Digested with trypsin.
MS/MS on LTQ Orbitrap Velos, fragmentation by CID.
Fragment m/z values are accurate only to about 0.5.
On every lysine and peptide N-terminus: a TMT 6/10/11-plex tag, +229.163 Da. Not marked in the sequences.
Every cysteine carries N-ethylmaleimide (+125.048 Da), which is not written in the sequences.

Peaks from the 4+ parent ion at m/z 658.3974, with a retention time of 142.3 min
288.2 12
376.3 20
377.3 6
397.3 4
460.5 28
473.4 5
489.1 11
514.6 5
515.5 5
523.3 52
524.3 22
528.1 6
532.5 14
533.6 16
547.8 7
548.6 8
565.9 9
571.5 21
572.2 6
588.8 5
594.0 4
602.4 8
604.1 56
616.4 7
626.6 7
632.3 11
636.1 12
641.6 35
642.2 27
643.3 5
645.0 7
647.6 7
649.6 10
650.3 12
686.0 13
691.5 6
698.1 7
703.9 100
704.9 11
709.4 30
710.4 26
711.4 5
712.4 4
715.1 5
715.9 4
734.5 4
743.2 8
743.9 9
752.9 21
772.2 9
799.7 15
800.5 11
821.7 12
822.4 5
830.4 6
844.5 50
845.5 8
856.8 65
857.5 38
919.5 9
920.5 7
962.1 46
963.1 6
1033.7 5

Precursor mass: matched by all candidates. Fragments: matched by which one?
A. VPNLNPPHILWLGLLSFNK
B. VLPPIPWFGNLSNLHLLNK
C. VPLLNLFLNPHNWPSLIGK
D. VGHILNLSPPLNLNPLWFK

The answer is D. How many b and y ions match? 3 for A, 5 for B, 4 for C and 14 for D.

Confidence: 99%
Ions assigned:
ion	m/z
y1 +K	376.3
y3 +WF	709.4
y4 +L	822.4
y5 +P	919.5
y5^2	460.5
b7^2	489.1
b8^2 +S	532.5
b11^2 +PPL	686.0
b13^2 +NL	799.7
b14^2 +N	856.8
y2 or b3	523.3
y1 isotope	377.3